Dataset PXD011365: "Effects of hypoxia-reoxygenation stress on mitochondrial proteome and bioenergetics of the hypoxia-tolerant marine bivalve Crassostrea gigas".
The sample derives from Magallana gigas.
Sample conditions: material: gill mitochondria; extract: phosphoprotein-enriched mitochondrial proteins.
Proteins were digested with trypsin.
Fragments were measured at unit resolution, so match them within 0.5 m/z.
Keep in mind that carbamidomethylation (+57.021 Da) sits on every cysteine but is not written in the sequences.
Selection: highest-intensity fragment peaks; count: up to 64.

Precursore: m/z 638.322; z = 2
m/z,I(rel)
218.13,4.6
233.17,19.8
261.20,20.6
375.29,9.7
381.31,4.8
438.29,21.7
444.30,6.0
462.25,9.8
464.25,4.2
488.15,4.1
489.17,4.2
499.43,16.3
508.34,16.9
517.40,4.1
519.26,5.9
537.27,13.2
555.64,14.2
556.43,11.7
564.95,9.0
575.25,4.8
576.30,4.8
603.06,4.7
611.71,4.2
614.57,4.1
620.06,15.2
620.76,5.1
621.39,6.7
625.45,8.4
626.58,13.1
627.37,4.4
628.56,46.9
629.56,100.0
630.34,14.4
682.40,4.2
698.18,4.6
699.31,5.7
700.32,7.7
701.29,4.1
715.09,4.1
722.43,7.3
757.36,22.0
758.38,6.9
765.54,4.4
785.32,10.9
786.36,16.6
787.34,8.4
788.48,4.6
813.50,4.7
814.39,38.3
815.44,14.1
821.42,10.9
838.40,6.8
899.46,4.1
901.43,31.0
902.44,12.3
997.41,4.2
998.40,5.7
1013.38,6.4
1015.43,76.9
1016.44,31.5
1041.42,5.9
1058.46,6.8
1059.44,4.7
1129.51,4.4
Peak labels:
| m/z | ion |
|---|---|
| 218.13 | y2 +AK |
| 381.31 | y3 +Y |
| 438.29 | y4 +G |
| 537.27 | y5 +V |
| 700.32 | y6 +Y |
| 757.36 | y7 +G |
| 814.39 | y8 +G |
| 901.43 | y9 +S |
| 1015.43 | y10 +N |
| 508.34 | y10^2 |
| 564.95 | y11^2 +L |
| 261.20 | b2 +FL |
| 375.29 | b3 +N |
| 462.25 | b4 +S |
| 576.30 | b6 +GG |
| 838.40 | b8 +YV |
| 1058.46 | b10 +GY |
| 1129.51 | b11 +A |
| 997.41 | y10-H2O |
| 998.40 | y10-NH3 |
| 499.43 | y10-H2O^2 |
| 444.30 | b4-H2O |
| 722.43 | b7-NH3 |
| 821.42 | b8-NH3 |
| 1041.42 | b10-NH3 |
| 233.17 | a2 |
| 629.56 | precursor-H2O^2 |
| 701.29 | y6 iso1 |
| 758.38 | y7 iso1 |
| 815.44 | y8 iso1 |
| 902.44 | y9 iso1 |
| 1016.44 | y10 iso1 |
| 1059.44 | b10 iso1 |
Plausible peptides: {"FLNSGGYVGYAK": 0.99}
Elemental formula: C60H86N14O17 | Monoisotopic mass: 1274.6295 Da | Share of listed intensity explained: 68% | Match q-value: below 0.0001